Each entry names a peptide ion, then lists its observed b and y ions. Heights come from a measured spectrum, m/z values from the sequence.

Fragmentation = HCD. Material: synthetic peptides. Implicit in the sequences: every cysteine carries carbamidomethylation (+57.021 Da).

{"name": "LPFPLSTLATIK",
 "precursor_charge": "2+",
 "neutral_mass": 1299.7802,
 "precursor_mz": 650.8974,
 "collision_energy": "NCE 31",
 "peaks": [[147.113, 65, "y(1)"], [211.144, 432, "b(2)"], [260.197, 32, "y(2)"], [358.213, 173, "b(3)"], [361.245, 36, "y(3)"], [432.282, 40, "y(4)"], [455.265, 30, "b(4)"], [472.295, 437, "y(9) 2+"], [545.366, 22, "y(5)"], [545.829, 165, "y(10) 2+"], [568.349, 6, "b(5)"], [594.355, 118, "y(11) 2+"], [646.413, 46, "y(6)"], [733.445, 185, "y(7)"], [756.429, 9, "b(7)"], [846.529, 128, "y(8)"], [869.513, 7, "b(8)"], [940.550, 14, "b(9)"], [943.582, 1000, "y(9)"], [1041.598, 12, "b(10)"], [1090.651, 258, "y(10)"], [1187.703, 43, "y(11)"]]}

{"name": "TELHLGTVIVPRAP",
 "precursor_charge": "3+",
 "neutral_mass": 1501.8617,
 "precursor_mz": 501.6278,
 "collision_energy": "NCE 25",
 "peaks": [[116.071, 20, "y(1)"], [187.108, 4, "y(2)"], [220.634, 99, "y(4) 2+"], [231.098, 17, "b(2)"], [270.169, 48, "y(5) 2+"], [326.177, 6, "b(6) 2+"], [326.711, 7, "y(6) 2+"], [343.209, 36, "y(3)"], [376.701, 20, "b(7) 2+"], [426.235, 56, "b(8) 2+"], [440.262, 1000, "y(4)"], [481.241, 16, "b(4)"], [482.777, 58, "b(9) 2+"], [532.311, 5, "b(10) 2+"], [539.330, 295, "y(5)"], [580.351, 4, "y(11) 2+"], [594.325, 28, "b(5)"], [636.893, 29, "y(12) 2+"], [651.346, 16, "b(6)"], [652.414, 196, "y(6)"], [694.406, 7, "b(13) 2+"], [701.414, 5, "y(13) 2+"], [751.482, 6, "y(7)"], [752.394, 107, "b(7)"], [851.462, 276, "b(8)"], [964.546, 241, "b(9)"], [1063.615, 12, "b(10)"]]}

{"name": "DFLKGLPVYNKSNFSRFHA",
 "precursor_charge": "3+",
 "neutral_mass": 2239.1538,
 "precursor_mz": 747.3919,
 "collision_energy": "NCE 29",
 "peaks": [[227.114, 102, "y(2)"], [263.103, 505, "b(2)"], [374.182, 27, "y(3)"], [376.187, 152, "b(3)"], [483.233, 55, "y(8) 2+"], [504.282, 36, "b(4)"], [547.281, 153, "y(9) 2+"], [561.303, 133, "b(5)"], [604.302, 163, "y(10) 2+"], [617.315, 106, "y(5)"], [674.387, 342, "b(6)"], [685.834, 186, "y(11) 2+"], [735.368, 77, "y(12) 2+"], [738.896, 273, "b(13) 2+"], [764.384, 125, "y(6)"], [783.894, 1000, "y(13) 2+"], [840.436, 117, "y(14) 2+"], [868.947, 821, "y(15) 2+"], [870.508, 114, "b(8)"], [878.427, 198, "y(7)"], [932.995, 452, "y(16) 2+"], [933.997, 54, "b(16) 2+"], [965.459, 453, "y(8)"], [989.536, 146, "y(17) 2+"], [1033.572, 45, "b(9)"], [1093.554, 84, "y(9)"], [1207.597, 106, "y(10)"]]}

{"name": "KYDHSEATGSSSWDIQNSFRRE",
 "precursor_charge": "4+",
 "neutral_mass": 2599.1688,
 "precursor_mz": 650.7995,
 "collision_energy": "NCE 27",
 "peaks": [[148.060, 85, "y(1)"], [272.629, 46, "b(4) 2+"], [316.145, 73, "b(5) 2+"], [380.667, 272, "b(6) 2+"], [416.185, 312, "b(7) 2+"], [466.709, 227, "b(8) 2+"], [468.736, 29, "y(7) 2+"], [495.220, 133, "b(9) 2+"], [508.911, 23, "y(12) 3+"], [525.278, 272, "y(8) 2+"], [538.736, 81, "b(10) 2+"], [544.251, 109, "b(4)"], [582.791, 293, "y(9) 2+"], [590.612, 40, "y(15) 3+"], [631.283, 36, "b(5)"], [675.831, 419, "y(10) 2+"], [694.363, 70, "y(5)"], [719.347, 479, "y(11) 2+"], [732.002, 45, "y(19) 3+"], [760.326, 60, "b(6)"], [762.863, 508, "y(12) 2+"], [770.344, 75, "y(20) 3+"], [776.321, 48, "b(14) 2+"], [806.379, 390, "y(13) 2+"], [824.699, 139, "y(21) 3+"], [831.363, 110, "b(7)"], [834.890, 1000, "y(14) 2+"], [885.414, 470, "y(15) 2+"], [920.932, 327, "y(16) 2+"], [985.454, 58, "y(17) 2+"], [989.432, 38, "b(9)"], [1028.970, 37, "y(18) 2+"]]}

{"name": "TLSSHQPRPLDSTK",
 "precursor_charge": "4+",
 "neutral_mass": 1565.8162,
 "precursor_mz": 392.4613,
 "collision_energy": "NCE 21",
 "peaks": [[147.113, 43, "y(1)"], [215.139, 85, "b(2)"], [335.193, 37, "y(3)"], [373.209, 66, "b(10) 3+"], [376.190, 10, "b(7) 2+"], [393.547, 123, "y(10) 3+"], [422.558, 28, "y(11) 3+"], [451.569, 1000, "y(12) 3+"], [457.259, 116, "y(8) 2+"], [489.263, 253, "y(13) 3+"], [502.767, 73, "b(9) 2+"], [521.288, 69, "y(9) 2+"], [589.817, 67, "y(10) 2+"], [633.333, 11, "y(11) 2+"]]}

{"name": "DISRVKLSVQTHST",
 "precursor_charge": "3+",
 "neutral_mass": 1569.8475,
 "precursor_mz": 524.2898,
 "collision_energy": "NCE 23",
 "peaks": [[120.066, 266, "y(1)"], [207.098, 544, "y(2)"], [229.118, 254, "b(2)"], [336.669, 39, "y(6) 2+"], [344.156, 63, "y(3)"], [350.211, 41, "b(6) 2+"], [380.185, 54, "y(7) 2+"], [406.753, 468, "b(7) 2+"], [436.727, 242, "y(8) 2+"], [445.204, 111, "y(4)"], [450.269, 182, "b(8) 2+"], [499.803, 157, "b(9) 2+"], [500.775, 35, "y(9) 2+"], [563.833, 84, "b(10) 2+"], [571.320, 82, "b(5)"], [573.263, 276, "y(5)"], [671.875, 374, "y(12) 2+"], [682.886, 1000, "b(12) 2+"], [699.415, 267, "b(6)"], [726.402, 68, "b(13) 2+"], [759.363, 242, "y(7)"], [812.499, 36, "b(7)"], [872.447, 67, "y(8)"]]}

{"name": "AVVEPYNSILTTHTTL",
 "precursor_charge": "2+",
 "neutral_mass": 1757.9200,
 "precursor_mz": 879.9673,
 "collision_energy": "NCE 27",
 "peaks": [[132.102, 7, "y(1)"], [171.113, 683, "b(2)"], [233.150, 22, "y(2)"], [270.181, 712, "b(3)"], [334.197, 18, "y(3)"], [399.224, 314, "b(4)"], [471.256, 124, "y(4)"], [496.277, 22, "b(5)"], [572.304, 99, "y(5)"], [659.340, 19, "b(6)"], [673.352, 247, "y(6)"], [680.859, 799, "y(12) 2+"], [745.380, 107, "y(13) 2+"], [773.383, 19, "b(7)"], [786.436, 255, "y(7)"], [794.914, 37, "y(14) 2+"], [860.415, 16, "b(8)"], [899.520, 94, "y(8)"], [973.499, 18, "b(9)"], [986.552, 132, "y(9)"], [1086.583, 16, "b(10)"], [1100.595, 141, "y(10)"], [1263.658, 71, "y(11)"], [1360.711, 1000, "y(12)"], [1489.753, 159, "y(13)"], [1588.822, 64, "y(14)"]]}

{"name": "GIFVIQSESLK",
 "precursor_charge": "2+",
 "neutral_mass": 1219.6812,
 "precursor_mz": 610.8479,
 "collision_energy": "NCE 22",
 "peaks": [[147.113, 65, "y(1)"], [171.113, 234, "b(2)"], [260.197, 32, "y(2)"], [318.181, 768, "b(3)"], [346.185, 2, "y(6) 2+"], [347.229, 111, "y(3)"], [402.727, 70, "y(7) 2+"], [417.250, 605, "b(4)"], [452.261, 33, "y(8) 2+"], [476.271, 85, "y(4)"], [525.795, 1000, "y(9) 2+"], [530.334, 231, "b(5)"], [563.304, 290, "y(5)"], [582.337, 11, "y(10) 2+"], [658.392, 61, "b(6)"], [691.362, 518, "y(6)"], [745.424, 24, "b(7)"], [804.446, 833, "y(7)"], [874.467, 17, "b(8)"], [903.515, 354, "y(8)"], [961.499, 9, "b(9)"], [1050.583, 278, "y(9)"], [1074.583, 8, "b(10)"]]}

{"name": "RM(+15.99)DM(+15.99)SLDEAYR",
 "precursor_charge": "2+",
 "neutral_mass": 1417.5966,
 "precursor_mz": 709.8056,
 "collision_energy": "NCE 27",
 "peaks": [[175.119, 360, "y(1)"], [304.144, 34, "b(2)"], [338.182, 20, "y(2)"], [409.219, 403, "y(3)"], [419.171, 380, "b(3)"], [505.700, 31, "b(8) 2+"], [538.262, 1000, "y(4)"], [566.206, 19, "b(4)"], [653.289, 30, "y(5)"], [766.373, 63, "y(6)"], [853.405, 51, "y(7)"], [881.349, 437, "b(7)"], [1000.440, 363, "y(8)"], [1010.392, 193, "b(8)"], [1081.429, 113, "b(9)"], [1115.467, 27, "y(9)"], [1244.492, 82, "b(10)"]]}

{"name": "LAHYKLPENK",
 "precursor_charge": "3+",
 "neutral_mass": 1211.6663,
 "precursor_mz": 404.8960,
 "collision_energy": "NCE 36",
 "peaks": [[147.113, 229, "y(1)"], [185.128, 65, "b(2)"], [244.129, 499, "y(4) 2+"], [261.156, 840, "y(2)"], [307.176, 58, "b(5) 2+"], [322.187, 641, "b(3)"], [390.198, 161, "y(3)"], [485.251, 99, "b(4)"], [487.251, 1000, "y(4)"], [514.780, 47, "y(8) 2+"], [550.298, 13, "y(9) 2+"], [600.335, 147, "y(5)"], [613.346, 145, "b(5)"], [726.430, 11, "b(6)"], [728.430, 62, "y(6)"], [891.493, 72, "y(7)"]]}

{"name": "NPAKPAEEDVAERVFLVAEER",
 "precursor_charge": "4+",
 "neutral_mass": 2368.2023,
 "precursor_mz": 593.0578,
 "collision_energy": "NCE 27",
 "peaks": [[175.119, 55, "y(1)"], [212.103, 66, "b(2)"], [252.624, 89, "y(4) 2+"], [283.140, 20, "b(3)"], [302.158, 71, "y(5) 2+"], [304.162, 116, "y(2)"], [358.701, 29, "y(6) 2+"], [411.235, 26, "b(4)"], [419.209, 28, "b(8) 2+"], [433.204, 81, "y(3)"], [476.722, 87, "b(9) 2+"], [502.923, 22, "b(14) 3+"], [504.241, 484, "y(4)"], [526.256, 22, "b(10) 2+"], [554.621, 18, "y(14) 3+"], [559.819, 37, "y(9) 2+"], [561.775, 27, "b(11) 2+"], [589.641, 19, "b(16) 3+"], [597.635, 32, "y(15) 3+"], [603.310, 289, "y(5)"], [624.341, 189, "y(10) 2+"], [653.665, 286, "y(17) 3+"], [659.859, 1000, "y(11) 2+"], [696.364, 99, "y(18) 3+"], [704.347, 19, "b(13) 2+"], [708.367, 36, "b(7)"], [709.394, 382, "y(12) 2+"], [716.394, 61, "y(6)"], [720.043, 115, "y(19) 3+"], [732.371, 17, "b(20) 3+"], [752.394, 167, "y(20) 3+"], [753.881, 59, "b(14) 2+"], [766.907, 515, "y(13) 2+"], [827.415, 88, "b(15) 2+"], [831.428, 161, "y(14) 2+"], [863.462, 25, "y(7)"], [883.957, 114, "b(16) 2+"], [895.950, 32, "y(15) 2+"], [931.468, 21, "y(16) 2+"], [933.491, 22, "b(17) 2+"], [952.437, 73, "b(9)"], [979.995, 171, "y(17) 2+"]]}

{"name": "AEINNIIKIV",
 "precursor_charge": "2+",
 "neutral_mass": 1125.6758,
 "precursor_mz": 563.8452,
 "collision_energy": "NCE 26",
 "peaks": [[118.086, 334, "y(1)"], [201.087, 951, "b(2)"], [231.170, 640, "y(2)"], [314.171, 205, "b(3)"], [359.265, 1000, "y(3)"], [428.214, 100, "b(4)"], [448.764, 199, "b(8) 2+"], [463.805, 313, "y(8) 2+"], [472.349, 510, "y(4)"], [505.306, 60, "b(9) 2+"], [542.257, 291, "b(5)"], [585.433, 171, "y(5)"], [655.341, 854, "b(6)"], [699.476, 311, "y(6)"], [768.425, 999, "b(7)"], [813.519, 782, "y(7)"], [896.520, 542, "b(8)"], [926.603, 655, "y(8)"], [1009.604, 544, "b(9)"]]}

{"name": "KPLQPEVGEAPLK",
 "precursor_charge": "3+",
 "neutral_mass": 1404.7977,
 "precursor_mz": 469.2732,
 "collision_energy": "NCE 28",
 "peaks": [[147.113, 55, "y(1)"], [179.128, 8, "y(3) 2+"], [214.647, 5, "y(4) 2+"], [226.155, 67, "b(2)"], [234.152, 45, "b(4) 2+"], [260.197, 20, "y(2)"], [279.168, 3, "y(5) 2+"], [282.679, 67, "b(5) 2+"], [307.679, 33, "y(6) 2+"], [339.239, 81, "b(3)"], [347.200, 168, "b(6) 2+"], [357.213, 44, "y(7) 2+"], [357.250, 277, "y(3)"], [396.734, 43, "b(7) 2+"], [425.245, 17, "b(8) 2+"], [428.287, 285, "y(4)"], [467.298, 625, "b(4)"], [470.261, 275, "y(9) 2+"], [489.766, 10, "b(9) 2+"], [525.285, 19, "b(10) 2+"], [534.290, 6, "y(10) 2+"], [557.329, 97, "y(5)"], [564.350, 33, "b(5)"], [573.811, 4, "b(11) 2+"], [614.351, 1000, "y(6)"], [630.353, 2, "b(12) 2+"], [639.359, 5, "y(12) 2+"], [693.393, 503, "b(6)"], [713.419, 556, "y(7)"], [792.461, 57, "b(7)"], [842.462, 38, "y(8)"], [849.483, 12, "b(8)"], [939.515, 26, "y(9)"], [978.525, 8, "b(9)"], [1049.563, 3, "b(10)"]]}